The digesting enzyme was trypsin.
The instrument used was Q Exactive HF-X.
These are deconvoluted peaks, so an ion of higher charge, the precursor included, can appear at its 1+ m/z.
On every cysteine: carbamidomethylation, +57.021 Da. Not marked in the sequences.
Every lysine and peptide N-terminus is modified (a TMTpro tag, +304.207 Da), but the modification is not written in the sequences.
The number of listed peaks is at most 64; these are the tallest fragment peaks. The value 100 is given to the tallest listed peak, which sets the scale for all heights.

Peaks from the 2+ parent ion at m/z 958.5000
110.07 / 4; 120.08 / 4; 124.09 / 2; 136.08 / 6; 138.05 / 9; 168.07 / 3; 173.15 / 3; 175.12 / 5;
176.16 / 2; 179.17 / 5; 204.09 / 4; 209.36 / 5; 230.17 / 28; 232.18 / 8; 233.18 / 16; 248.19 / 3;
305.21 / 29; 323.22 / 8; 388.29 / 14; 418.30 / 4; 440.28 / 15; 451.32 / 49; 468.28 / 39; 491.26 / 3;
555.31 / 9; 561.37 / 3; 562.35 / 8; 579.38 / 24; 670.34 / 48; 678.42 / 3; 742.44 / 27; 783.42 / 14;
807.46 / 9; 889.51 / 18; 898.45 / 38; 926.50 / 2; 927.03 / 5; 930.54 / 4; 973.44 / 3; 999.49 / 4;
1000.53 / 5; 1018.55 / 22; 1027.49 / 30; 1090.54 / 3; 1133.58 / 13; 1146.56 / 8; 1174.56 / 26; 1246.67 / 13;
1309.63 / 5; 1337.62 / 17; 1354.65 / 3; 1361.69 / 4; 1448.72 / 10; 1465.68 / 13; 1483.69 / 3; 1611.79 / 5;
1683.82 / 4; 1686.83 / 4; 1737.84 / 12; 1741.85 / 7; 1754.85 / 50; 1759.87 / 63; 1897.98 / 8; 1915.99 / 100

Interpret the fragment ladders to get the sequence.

Precursor: m/z 958.5000; charge: 2+; neutral mass: 1914.985 Da.

Stepping through the y ions from the C-terminus, beginning from water plus a proton (19.018):
y1 451.32: +432.30 = K(+304.21)
y2 579.38: +128.06 = Q
y3 742.44: +163.06 = Y
y4 889.51: +147.07 = F
y5 1018.55: +129.04 = E
y6 1133.58: +115.03 = D
y7 1246.67: +113.09 = L/I
y8 1361.69: +115.02 = D
y9 1448.72: +87.03 = S
Last y ion to whole peptide (MH+): 467.27 = Y with the terminal +304.21

b ions read from the N-terminal end; the starting point is a proton (1.007):
b1 468.28: +467.27 = Y with the terminal +304.21
b2 555.31: +87.03 = S
b3 670.34: +115.03 = D
b4 783.42: +113.08 = L/I
b5 898.45: +115.03 = D
b6 1027.49: +129.04 = E
b7 1174.56: +147.07 = F
b8 1337.62: +163.06 = Y
b9 1465.68: +128.06 = Q
MH+ minus water minus the last b ion: 432.30 = K(+304.21)

The matched sequence, YSDIDEFYQK, has a theoretical mass of 1914.986 Da. The mass differences alone cannot distinguish L from I.

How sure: very high, 99%
Peak assignments:
y1 451.32
y2 579.38
y3 742.44
y4 889.51
y5 1018.55
y6 1133.58
y7 1246.67
y8 1361.69
y9 1448.72
b1 468.28
b2 555.31
b3 670.34
b4 783.42
b5 898.45
b6 1027.49
b7 1174.56
b8 1337.62
b9 1465.68
y2-H2O 561.37
y2-NH3 562.35
y5-H2O 1000.53
a1 440.28
a6 999.49
a7 1146.56
a8 1309.63
parent 1915.99
imm F 120.08
imm Y 136.08
whole tag 305.21